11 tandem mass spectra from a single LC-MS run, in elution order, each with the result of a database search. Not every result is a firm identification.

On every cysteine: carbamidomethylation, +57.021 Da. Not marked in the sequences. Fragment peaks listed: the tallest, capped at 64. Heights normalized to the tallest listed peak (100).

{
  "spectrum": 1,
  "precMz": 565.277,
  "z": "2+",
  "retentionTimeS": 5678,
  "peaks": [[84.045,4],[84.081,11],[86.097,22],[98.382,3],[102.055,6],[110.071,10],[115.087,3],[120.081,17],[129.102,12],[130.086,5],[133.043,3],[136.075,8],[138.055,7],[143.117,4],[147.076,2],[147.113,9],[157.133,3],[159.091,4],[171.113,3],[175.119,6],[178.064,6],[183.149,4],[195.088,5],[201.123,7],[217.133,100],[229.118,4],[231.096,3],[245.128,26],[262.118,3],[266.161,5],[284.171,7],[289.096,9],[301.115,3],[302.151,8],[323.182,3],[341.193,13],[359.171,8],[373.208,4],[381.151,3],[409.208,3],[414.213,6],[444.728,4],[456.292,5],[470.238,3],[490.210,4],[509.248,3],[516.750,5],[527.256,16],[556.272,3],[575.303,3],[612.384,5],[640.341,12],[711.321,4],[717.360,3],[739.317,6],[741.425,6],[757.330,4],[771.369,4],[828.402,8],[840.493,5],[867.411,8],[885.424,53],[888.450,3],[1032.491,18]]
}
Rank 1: PFGGMLGEGHK - high
Elemental formula: C50H76N14O14S; Calculated mass: 1128.5386 Da; Measured neutral mass: 1128.539 Da
Annotated peaks:
y1: 147.113
y2: 284.171
y3: 341.193
y4: 470.238
y5: 527.256
y6: 640.341
y8: 828.402
y9: 885.424
y10: 1032.491
y10^2: 516.750
b2: 245.128
b3: 302.151
b4: 359.171
b5: 490.210
y1-H2O: 129.102
y1-NH3: 130.086
y2-H2O: 266.161
y3-H2O: 323.182
y5-H2O: 509.248
y9-H2O: 867.411
a2: 217.133
precursor-H2O^2: 556.272
int(LG-CO): 143.117
int(LG): 171.113
int(GH): 195.088
int(FGG): 262.118
int(GEGH): 381.151
imm. E-H2O: 84.045
imm. K-NH3: 84.081
imm. L/I: 86.097
imm. E: 102.055
imm. H: 110.071
imm. F: 120.081

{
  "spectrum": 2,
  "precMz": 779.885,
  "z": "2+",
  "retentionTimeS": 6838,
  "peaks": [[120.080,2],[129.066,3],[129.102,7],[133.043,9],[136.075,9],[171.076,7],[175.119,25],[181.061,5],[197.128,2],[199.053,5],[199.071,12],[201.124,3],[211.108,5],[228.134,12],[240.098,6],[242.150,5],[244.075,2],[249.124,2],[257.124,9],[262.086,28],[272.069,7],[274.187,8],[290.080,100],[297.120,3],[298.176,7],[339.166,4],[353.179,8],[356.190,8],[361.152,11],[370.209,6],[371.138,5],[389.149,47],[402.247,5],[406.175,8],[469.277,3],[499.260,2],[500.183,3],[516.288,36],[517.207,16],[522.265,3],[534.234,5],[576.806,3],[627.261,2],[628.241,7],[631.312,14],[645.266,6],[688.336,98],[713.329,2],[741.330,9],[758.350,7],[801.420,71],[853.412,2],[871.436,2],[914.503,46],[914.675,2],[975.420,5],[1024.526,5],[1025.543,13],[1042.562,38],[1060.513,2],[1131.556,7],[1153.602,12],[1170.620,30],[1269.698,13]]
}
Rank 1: CEVQQLLGDNQVR - high
Elemental formula: C63H107N21O23S; Calculated mass: 1557.7569 Da; Measured neutral mass: 1557.755 Da
Annotated peaks:
y1: 175.119
y2: 274.187
y3: 402.247
y4: 516.288
y5: 631.312
y6: 688.336
y7: 801.420
y8: 914.503
y9: 1042.562
y10: 1170.620
y11: 1269.698
b2: 290.080
b3: 389.149
b4: 517.207
b5: 645.266
b6: 758.350
b7: 871.436
y4-NH3: 499.260
y9-NH3: 1025.543
y10-NH3: 1153.602
y10-H2O^2: 576.806
b2-H2O: 272.069
b3-H2O: 371.138
b4-NH3: 500.183
b5-H2O: 627.261
b5-NH3: 628.241
b6-NH3: 741.330
a1: 133.043
a2: 262.086
a3: 361.152
int(VQ): 228.134
int(QL): 242.150
int(QQ): 257.124
int(VQQ): 356.190
int(QQL): 370.209
int(VQQL): 469.277

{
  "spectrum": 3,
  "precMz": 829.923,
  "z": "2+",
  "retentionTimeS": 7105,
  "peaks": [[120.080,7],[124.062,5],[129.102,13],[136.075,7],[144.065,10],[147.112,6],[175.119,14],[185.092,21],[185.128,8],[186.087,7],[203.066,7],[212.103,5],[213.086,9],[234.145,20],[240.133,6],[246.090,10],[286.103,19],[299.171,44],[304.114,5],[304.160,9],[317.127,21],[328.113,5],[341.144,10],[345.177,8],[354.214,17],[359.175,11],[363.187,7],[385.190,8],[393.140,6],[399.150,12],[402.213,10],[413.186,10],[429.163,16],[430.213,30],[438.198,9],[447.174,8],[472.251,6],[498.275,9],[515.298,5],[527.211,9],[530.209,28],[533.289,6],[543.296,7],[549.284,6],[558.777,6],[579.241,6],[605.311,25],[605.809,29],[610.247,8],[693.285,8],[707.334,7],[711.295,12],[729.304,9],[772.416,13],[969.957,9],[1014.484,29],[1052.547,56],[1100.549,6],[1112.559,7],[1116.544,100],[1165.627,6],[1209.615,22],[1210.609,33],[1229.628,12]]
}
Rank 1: IANMLPNEQVNM[Oxidation]IR - medium
Measured neutral mass: 1657.831 Da
Annotated peaks:
y1: 175.119
y4: 549.284
y9: 1116.544
y9^2: 558.777
y10: 1229.628
b2: 185.128
b3: 299.171
b4: 430.213
b5: 543.296
y9-CH4SO: 1052.547
y10-CH4SO: 1165.627
b4-NH3: 413.186
a5: 515.298
int(ANM): 317.127
int(PNE): 341.144
int(NML): 359.175

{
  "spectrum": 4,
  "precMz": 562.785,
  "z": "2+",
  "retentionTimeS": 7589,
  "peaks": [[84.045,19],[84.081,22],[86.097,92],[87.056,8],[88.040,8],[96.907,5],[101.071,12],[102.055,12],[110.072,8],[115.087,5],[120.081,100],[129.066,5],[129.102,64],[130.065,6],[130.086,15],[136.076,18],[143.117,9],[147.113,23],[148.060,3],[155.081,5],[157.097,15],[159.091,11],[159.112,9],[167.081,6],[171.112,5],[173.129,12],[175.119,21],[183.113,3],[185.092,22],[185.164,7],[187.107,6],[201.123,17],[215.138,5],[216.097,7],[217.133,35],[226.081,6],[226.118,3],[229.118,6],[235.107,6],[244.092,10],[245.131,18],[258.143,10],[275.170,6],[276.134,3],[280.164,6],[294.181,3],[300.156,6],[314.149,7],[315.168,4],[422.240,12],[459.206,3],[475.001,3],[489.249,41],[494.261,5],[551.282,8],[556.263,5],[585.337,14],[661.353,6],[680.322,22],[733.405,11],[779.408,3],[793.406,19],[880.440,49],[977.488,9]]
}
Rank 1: none found
Measured neutral mass: 1123.555 Da

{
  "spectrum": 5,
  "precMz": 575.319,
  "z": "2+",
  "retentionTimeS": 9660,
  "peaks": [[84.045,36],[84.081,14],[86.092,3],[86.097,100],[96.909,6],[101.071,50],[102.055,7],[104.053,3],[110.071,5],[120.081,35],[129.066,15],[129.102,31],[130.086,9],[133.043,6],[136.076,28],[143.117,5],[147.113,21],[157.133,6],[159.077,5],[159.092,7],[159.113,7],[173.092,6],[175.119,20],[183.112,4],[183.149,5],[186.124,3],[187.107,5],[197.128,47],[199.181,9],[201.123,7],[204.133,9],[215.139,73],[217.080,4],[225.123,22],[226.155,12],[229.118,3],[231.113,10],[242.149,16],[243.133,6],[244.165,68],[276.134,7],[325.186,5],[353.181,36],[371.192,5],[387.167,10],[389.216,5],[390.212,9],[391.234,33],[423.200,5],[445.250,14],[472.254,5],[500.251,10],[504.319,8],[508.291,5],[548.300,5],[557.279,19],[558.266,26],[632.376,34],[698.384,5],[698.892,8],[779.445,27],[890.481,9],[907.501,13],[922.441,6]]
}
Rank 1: EIQFGAIFPK - high
Elemental formula: C56H84N12O14; Calculated mass: 1148.6230 Da; Measured neutral mass: 1148.623 Da
Annotated peaks:
y1: 147.113
y2: 244.165
y3: 391.234
y4: 504.319
y6: 632.376
y7: 779.445
y8: 907.501
b2: 243.133
b3: 371.192
y1-H2O: 129.102
y1-NH3: 130.086
y2-H2O: 226.155
y8-NH3: 890.481
b2-H2O: 225.123
b3-H2O: 353.181
b4-H2O: 500.251
a1: 102.055
a2: 215.139
int(GA): 129.066
int(IQ): 242.149
int(QF): 276.134
int(IQF): 389.216
imm. E-H2O: 84.045
imm. K-NH3: 84.081
imm. L/I: 86.097
imm. Q: 101.071
imm. F: 120.081

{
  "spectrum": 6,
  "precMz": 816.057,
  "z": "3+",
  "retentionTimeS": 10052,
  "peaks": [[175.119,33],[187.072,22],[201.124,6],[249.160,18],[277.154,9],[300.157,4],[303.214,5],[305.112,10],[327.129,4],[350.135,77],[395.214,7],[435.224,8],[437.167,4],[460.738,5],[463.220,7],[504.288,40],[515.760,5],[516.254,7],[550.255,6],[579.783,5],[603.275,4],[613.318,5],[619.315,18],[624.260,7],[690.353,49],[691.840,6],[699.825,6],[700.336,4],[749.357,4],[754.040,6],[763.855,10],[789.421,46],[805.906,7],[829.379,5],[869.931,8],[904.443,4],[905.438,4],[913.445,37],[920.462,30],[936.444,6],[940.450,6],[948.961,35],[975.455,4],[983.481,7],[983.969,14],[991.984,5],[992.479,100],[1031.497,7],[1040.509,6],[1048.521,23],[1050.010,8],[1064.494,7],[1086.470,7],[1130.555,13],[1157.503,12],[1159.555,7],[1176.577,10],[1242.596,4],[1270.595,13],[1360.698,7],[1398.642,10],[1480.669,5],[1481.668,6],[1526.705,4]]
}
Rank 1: GEYLSASQLDALQQMVADSNKR, carrying a sodium ion in place of a proton (+21.982 Da) at an undetermined site - fairly high
Measured neutral mass: 2445.149 Da
Annotated peaks:
y1: 175.119
y2: 303.214
y4: 504.288
y5: 619.315
y6: 690.353
y7: 789.421
y7^2: 395.214
y8: 920.462
y8^2: 460.738
y9: 1048.521
y10: 1176.577
y12: 1360.698
y13^2: 749.357
y14^2: 805.906
y15^2: 869.931
y16^2: 913.445
y17^2: 948.961
y18^2: 992.479
y20^2: 1130.555
y20^3: 754.040
b2: 187.072
b3: 350.135
b4: 463.220
b5: 550.255
b10: 1086.470
b11: 1157.503
b12: 1270.595
b13: 1398.642
b14: 1526.705
y9-NH3: 1031.497
y9-H2O^2: 515.760
y9-NH3^2: 516.254
y10-NH3: 1159.555
y10-H2O^2: 579.783
y13-NH3: 1480.669
y16-H2O^2: 904.443
y17-NH3^2: 940.450
y18-H2O^2: 983.481
y18-NH3^2: 983.969
y19-NH3^2: 1040.509
b6-H2O: 603.275
a4: 435.224
a12: 1242.596
int(LS): 201.124
int(YL-CO): 249.160
int(YL): 277.154
y13-NH3 M+1: 1481.668

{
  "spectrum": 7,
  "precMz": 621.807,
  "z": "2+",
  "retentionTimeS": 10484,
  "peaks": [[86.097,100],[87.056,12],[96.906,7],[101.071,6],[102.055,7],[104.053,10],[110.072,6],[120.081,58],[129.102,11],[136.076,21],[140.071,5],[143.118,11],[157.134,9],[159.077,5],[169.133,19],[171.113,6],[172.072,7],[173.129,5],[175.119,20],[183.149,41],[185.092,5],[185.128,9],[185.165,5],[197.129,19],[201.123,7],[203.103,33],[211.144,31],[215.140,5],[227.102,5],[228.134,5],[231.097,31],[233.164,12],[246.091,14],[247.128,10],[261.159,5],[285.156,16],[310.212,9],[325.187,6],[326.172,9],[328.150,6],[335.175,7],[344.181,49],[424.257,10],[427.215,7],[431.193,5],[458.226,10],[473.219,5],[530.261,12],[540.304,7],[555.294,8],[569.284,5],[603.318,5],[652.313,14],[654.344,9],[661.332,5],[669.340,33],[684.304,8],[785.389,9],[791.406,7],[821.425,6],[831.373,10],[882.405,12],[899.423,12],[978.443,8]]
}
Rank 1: TEPVLNMNPLD - high
Elemental formula: C53H87N13O19S; Calculated mass: 1241.5962 Da; Measured neutral mass: 1241.599 Da
Annotated peaks:
y2: 247.128
y3: 344.181
y4: 458.226
b2: 231.097
b3: 328.150
b4: 427.215
b5: 540.304
b6: 654.344
b7: 785.389
b8: 899.423
y3-H2O: 326.172
b8-NH3: 882.405
a2: 203.103
int(PVL): 310.212
int(NPL): 325.187
int(PVLN): 424.257
int(LNMN): 473.219
int(PVLNM): 555.294
int(PVLNMN): 669.340
imm. L/I: 86.097
imm. N: 87.056
imm. E: 102.055
imm. M: 104.053

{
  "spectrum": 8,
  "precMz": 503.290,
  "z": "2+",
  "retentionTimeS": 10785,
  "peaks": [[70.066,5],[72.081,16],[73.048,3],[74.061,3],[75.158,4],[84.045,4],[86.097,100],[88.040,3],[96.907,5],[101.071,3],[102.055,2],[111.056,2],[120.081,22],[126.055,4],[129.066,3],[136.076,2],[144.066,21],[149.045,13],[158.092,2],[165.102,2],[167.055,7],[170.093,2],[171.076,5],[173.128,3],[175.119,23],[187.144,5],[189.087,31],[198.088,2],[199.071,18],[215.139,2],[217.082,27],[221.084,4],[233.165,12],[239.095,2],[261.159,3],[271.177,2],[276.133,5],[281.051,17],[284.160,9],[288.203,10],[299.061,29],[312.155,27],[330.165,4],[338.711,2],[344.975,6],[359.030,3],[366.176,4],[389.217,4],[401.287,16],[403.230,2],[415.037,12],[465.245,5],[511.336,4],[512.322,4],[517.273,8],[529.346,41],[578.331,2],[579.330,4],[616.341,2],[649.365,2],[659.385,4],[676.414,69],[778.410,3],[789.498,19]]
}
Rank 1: unknown
Measured neutral mass: 1004.565 Da

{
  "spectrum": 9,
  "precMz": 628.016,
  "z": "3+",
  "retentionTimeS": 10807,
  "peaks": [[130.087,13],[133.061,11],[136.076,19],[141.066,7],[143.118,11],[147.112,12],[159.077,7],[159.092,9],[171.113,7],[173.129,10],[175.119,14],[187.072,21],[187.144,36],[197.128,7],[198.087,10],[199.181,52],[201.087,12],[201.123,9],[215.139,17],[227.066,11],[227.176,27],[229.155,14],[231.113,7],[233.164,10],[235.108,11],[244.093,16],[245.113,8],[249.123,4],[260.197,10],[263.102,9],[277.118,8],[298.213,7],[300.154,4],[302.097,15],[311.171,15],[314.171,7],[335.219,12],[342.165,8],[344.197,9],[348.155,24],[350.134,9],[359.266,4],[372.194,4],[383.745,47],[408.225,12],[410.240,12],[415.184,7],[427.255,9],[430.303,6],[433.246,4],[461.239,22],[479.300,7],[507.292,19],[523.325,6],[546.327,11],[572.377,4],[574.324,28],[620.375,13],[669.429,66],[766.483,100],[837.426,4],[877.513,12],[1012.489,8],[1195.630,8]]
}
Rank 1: none found
Measured neutral mass: 1881.026 Da

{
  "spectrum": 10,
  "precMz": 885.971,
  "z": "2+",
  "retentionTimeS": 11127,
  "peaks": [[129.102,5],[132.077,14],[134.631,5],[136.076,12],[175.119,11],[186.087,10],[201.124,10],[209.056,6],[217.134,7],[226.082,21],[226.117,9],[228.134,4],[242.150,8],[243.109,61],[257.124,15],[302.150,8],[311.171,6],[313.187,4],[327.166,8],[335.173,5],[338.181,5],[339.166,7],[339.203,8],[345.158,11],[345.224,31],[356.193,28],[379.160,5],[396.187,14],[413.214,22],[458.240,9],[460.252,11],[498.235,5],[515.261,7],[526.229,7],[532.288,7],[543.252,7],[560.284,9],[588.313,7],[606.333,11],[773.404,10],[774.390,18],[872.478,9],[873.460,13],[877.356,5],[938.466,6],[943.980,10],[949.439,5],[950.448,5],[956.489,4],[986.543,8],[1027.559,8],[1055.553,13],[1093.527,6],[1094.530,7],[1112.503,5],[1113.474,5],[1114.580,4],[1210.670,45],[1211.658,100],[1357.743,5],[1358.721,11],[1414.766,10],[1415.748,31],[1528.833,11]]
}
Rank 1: NQLGFPQIVWQN[Deamidated]AVR - high
Elemental formula: C81H123N23O22; Calculated mass: 1769.9213 Da; Measured neutral mass: 1769.927 Da
Annotated peaks:
y1: 175.119
y3: 345.224
y4: 460.252
y5: 588.313
y6: 774.390
y7: 873.460
y8: 986.543
y10: 1211.658
y10^2: 606.333
y11: 1358.721
y12: 1415.748
y13: 1528.833
b2: 243.109
b3: 356.193
b4: 413.214
b5: 560.284
b2-NH3: 226.082
b3-H2O: 338.181
b3-NH3: 339.166
b4-NH3: 396.187
b5-NH3: 543.252
a5: 532.288
int(PQ): 226.117
int(QL): 242.150
int(GFP): 302.150
int(PQI): 339.203

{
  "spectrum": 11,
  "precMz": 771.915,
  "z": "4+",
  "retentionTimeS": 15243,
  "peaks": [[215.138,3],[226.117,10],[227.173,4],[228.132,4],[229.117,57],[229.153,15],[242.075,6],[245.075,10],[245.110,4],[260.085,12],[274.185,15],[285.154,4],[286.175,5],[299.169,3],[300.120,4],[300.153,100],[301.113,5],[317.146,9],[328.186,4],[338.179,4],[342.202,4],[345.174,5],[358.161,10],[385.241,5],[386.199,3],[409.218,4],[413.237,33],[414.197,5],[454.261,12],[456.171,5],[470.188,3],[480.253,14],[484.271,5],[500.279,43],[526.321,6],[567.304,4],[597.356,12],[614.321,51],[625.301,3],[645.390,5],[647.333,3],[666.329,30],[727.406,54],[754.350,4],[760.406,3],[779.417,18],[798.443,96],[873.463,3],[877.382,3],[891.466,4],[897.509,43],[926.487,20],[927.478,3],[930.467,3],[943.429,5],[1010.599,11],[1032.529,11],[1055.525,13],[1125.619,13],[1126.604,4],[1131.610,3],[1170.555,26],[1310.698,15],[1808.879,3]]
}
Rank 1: DLAILAYSNAVTALN[Deamidated]ELGQDLVAINPEVR isolated at M+1 - medium; alternatively DLAILAYSNAVTALNELGQDLVAINPEVR isolated at M+2 - very low
Either deamidation, or the instrument picked a heavier isotope.
Measured neutral mass: 3083.631 Da (M+1 peak)
Annotated peaks (best match):
y2: 274.185
y4: 500.279
y5: 614.321
y6: 727.406
y7: 798.443
y8: 897.509
y9: 1010.599
y10: 1125.619
y12: 1310.698
y17^2: 926.487
b2: 229.117
b3: 300.153
b4: 413.237
b5: 526.321
b6: 597.356
b10: 1032.529
y3-NH3: 386.199
a4: 385.241
int(IL): 227.173
int(IN): 228.132
int(N[Deamidated]E): 245.075
int(NAV): 285.154
int(TAL): 286.175
int(LGQ): 299.169
int(GQD): 301.113
int(DLV): 328.186
int(LN[Deamidated]E): 358.161
int(LGQD): 414.197

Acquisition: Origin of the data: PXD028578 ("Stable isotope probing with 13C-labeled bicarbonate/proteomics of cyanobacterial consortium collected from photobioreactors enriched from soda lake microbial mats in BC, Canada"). The sample derives from Phormidium sp. OSCR. Cell pellets lysed in SDT buffer with bead beating and heating; FASP tryptic digestion; nanoLC on 50 cm PepMap C18 column, 260 min gradient, Q Exactive Plus Orbitrap; 13C/12C of peptides by Calis-p. Protease used: trypsin. Fragment ions were generated by HCD.